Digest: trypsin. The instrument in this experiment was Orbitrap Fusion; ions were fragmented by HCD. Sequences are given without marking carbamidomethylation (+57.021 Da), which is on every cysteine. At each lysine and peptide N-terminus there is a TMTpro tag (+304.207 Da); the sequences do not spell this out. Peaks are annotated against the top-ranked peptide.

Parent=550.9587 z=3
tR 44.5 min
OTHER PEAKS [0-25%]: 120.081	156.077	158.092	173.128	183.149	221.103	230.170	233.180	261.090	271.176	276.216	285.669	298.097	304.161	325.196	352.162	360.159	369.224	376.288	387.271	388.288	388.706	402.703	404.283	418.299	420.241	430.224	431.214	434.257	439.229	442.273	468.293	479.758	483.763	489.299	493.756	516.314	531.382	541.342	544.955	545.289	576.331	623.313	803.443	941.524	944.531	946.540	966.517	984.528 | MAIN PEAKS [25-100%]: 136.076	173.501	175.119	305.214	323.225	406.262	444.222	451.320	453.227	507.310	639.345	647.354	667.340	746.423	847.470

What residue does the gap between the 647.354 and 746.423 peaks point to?
A residue mass of 99.068, that of valine (V), matches the observed gap of 99.069.

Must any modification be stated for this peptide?
No, there is none to report.

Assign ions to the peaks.
y1-NH3+ at 158.092, y1+ at 175.119, int(ME) at 261.090, y2-NH3+ at 271.176, int(CH) at 298.097, intact tag at 305.214, int(VME) at 360.159, y3+ at 387.271, b4++ at 402.703, b1+ at 406.262, b5-H2O++ at 444.222, b5++ at 453.227, y8-H2O++ at 483.763, b2-H2O+ at 489.299, b6-H2O++ at 493.756, b2+ at 507.310, y4+ at 516.314, parent-H2O+++ at 544.955, parent-NH3+++ at 545.289, y10++ at 623.313, a3+ at 639.345, y5+ at 647.354, b3+ at 667.340, y6+ at 746.423, y7+ at 847.470, y8-H2O+ at 966.517, y8+ at 984.528

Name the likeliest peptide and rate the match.
TTCHTVMEVLR - 0.99

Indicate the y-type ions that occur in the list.
y1, y3, y4, y5, y6, y7, y8 and y10.

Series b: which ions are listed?
b1, b2, b3, b4 and b5.